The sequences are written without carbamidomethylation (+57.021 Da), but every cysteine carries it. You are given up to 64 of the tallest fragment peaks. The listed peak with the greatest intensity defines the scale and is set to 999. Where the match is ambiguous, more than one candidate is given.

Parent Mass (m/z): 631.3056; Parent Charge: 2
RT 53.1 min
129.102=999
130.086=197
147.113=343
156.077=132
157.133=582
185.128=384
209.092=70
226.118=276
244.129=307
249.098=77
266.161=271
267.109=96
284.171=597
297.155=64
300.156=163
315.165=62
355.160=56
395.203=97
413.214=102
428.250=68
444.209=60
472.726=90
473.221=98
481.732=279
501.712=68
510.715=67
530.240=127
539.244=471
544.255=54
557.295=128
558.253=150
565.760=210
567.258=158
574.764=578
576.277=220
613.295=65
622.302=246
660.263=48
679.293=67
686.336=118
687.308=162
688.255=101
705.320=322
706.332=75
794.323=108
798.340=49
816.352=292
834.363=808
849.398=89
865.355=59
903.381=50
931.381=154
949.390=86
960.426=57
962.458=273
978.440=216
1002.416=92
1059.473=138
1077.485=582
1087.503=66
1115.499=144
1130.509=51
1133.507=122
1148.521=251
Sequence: LADKEEYEHK [confident]
Modified residues: none | Monoisotopic mass: 1260.5986 Da | Matched intensity: 84% | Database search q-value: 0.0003 | Neutral mass: 1260.597 Da | Termini: one end was not made by the enzyme | Residues whose order the peaks leave open: none
Explained peaks:
* 129.10 = y1-H2O
* 130.09 = y1-NH3
* 147.11 = y1
* 157.13 = a2
* 185.13 = b2
* 244.13 = internal DK
* 249.10 = internal EH-H2O
* 266.16 = y2-H2O
* 267.11 = internal EH
* 284.17 = y2
* 300.16 = b3
* 315.17 = internal ADK
* 395.20 = y3-H2O
* 413.21 = y3
* 428.25 = b4
* 444.21 = internal ADKE
* 472.73 = y7-H2O++
* 473.22 = y7-NH3++
* 481.73 = y7++
* 530.24 = y8-H2O++
* 539.24 = y8++
* 557.30 = b5
* 558.25 = b9++
* 565.76 = y9-H2O++
* 574.76 = y9++
* 576.28 = y4
* 622.30 = prec-H2O++
* 686.34 = b6
* 687.31 = y5-H2O
* 705.32 = y5
* 816.35 = y6-H2O
* 834.36 = y6
* 849.40 = b7
* 960.43 = b8-H2O
* 962.46 = y7
* 978.44 = b8
* 1059.47 = y8-H2O
* 1077.49 = y8
* 1087.50 = a9
* 1115.50 = b9
* 1130.51 = y9-H2O
* 1148.52 = y9

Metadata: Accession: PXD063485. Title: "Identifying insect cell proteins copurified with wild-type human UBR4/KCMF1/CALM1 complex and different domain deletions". Origin (species): Trichoplusia ni. Experimental condition: strain: High Five cells; material: purified recombinant human UBR4/KCMF1/CALM1 complex with copurified insect proteins; extract: HisTrap affinity and size-exclusion purification. Peptides were generated by digestion with trypsin. Acquisition details: instrument Orbitrap Exploris 480, fragmentation HCD.